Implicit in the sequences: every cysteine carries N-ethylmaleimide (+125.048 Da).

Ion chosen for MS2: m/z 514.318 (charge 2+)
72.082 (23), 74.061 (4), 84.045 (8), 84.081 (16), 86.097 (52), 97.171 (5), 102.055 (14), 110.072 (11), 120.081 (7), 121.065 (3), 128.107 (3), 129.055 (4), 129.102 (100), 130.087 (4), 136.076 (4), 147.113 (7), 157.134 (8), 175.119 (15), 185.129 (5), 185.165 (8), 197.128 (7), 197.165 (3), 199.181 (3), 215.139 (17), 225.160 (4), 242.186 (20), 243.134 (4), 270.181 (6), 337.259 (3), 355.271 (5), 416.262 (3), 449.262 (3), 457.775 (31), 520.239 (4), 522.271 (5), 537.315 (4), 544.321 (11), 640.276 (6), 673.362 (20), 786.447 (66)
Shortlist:
#1 LKLEQLQR, 99%
Molecular formula: C45H82N14O13
Protein's organism: Drosophila melanogaster
Stretches of unproven order: L6-Q7
Matched peaks:
72.082 (23) (?), 74.061 (4) (?), 84.045 (8) (Imm-E-H2O), 84.081 (16) (Imm-K-NH3), 86.097 (52) (Imm-L/I), 97.171 (5) (?), 102.055 (14) (Imm-E), 110.072 (11) (?), 120.081 (7) (?), 121.065 (3) (?), 128.107 (3) (?), 129.055 (4) (?), 129.102 (100) (?), 130.087 (4) (?), 136.076 (4) (?), 147.113 (7) (?), 157.134 (8) (?), 175.119 (15) (y1), 185.129 (5) (?), 185.165 (8) (?), 197.128 (7) (?), 197.165 (3) (?), 199.181 (3) (?), 215.139 (17) (internal LE-CO), 225.160 (4) (b2-NH3), 242.186 (20) (b2), 243.134 (4) (internal LE), 270.181 (6) (?), 337.259 (3) (b3-H2O), 355.271 (5) (b3), 416.262 (3) (y3), 449.262 (3) (y7-NH3^2), 457.775 (31) (y7^2), 520.239 (4) (?), 522.271 (5) (?), 537.315 (4) (?), 544.321 (11) (y4), 640.276 (6) (?), 673.362 (20) (y5), 786.447 (66) (y6)

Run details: Sampled organism(s): Drosophila melanogaster. Sample details: strain: S2R+; material: cells; genotype: control knockdown (lacZ dsRNA). The protease here was trypsin. The spectra come from Q Exactive Plus, and fragmentation was by HCD.